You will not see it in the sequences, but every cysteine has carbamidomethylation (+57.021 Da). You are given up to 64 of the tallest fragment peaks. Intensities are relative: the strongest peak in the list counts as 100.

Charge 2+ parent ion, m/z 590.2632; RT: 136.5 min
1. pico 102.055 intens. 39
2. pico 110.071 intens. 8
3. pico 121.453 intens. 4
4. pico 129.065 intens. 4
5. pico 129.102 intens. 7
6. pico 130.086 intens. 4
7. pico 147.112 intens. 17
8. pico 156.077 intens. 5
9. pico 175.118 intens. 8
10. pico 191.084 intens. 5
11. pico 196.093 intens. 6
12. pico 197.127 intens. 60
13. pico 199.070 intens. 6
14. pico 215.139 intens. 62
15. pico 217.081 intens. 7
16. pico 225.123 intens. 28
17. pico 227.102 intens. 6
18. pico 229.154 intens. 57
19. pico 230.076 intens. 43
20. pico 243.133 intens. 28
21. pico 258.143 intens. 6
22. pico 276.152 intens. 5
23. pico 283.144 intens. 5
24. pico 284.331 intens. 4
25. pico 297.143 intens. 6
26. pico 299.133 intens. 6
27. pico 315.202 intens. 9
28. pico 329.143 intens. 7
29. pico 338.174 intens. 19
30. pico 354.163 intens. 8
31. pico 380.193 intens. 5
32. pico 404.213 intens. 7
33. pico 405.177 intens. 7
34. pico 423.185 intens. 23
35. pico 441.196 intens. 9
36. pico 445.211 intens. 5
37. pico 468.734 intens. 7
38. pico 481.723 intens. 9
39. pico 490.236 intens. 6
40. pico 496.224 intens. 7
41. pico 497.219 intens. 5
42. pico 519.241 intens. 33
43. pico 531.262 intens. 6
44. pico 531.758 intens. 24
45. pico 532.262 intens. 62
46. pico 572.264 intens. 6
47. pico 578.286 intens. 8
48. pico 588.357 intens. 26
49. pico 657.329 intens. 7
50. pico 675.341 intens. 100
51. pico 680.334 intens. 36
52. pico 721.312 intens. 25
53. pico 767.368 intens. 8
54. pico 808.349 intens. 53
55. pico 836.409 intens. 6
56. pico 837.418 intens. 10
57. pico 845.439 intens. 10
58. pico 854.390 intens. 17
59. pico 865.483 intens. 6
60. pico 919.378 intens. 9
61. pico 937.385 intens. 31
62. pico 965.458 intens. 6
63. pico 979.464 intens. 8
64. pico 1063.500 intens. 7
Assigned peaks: y(1) +K at 147.11; y(2) +E at 276.15; y(3) +Q at 404.21; y(4) +D at 519.24; y(6) +MA at 721.31; y(7) +S at 808.35; y(8) +Q[Deamidated] at 937.39; b(2) +EL at 243.13; y(1)-H2O at 129.10; y(1)-NH3 at 130.09; y(2)-H2O at 258.14; y(5)-H2O at 572.26; y(8)-H2O at 919.38; b(2)-H2O at 225.12; b(3)-H2O at 354.16; b(4)-H2O at 441.20; a(1) at 102.06; a(2) at 215.14
Sequence: ELQ[Deamidated]SMADQEK, probability 99%
Modified residues: deamidation on Q3
Calculated monoisotopic mass: 1178.5125 Da
Error: -0.6 ppm
Cleavages seen: 7 of 9
Protein's organism: Homo sapiens
Neutral mass: 1178.512 Da

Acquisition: The sample was sourced from Homo sapiens. Sample details: extract: multidrug inhibitor bead kinase enrichment; method: 2 m monolithic silica-C18 column, Q Exactive. Digestion was done with trypsin. Ion dissociation was performed by HCD.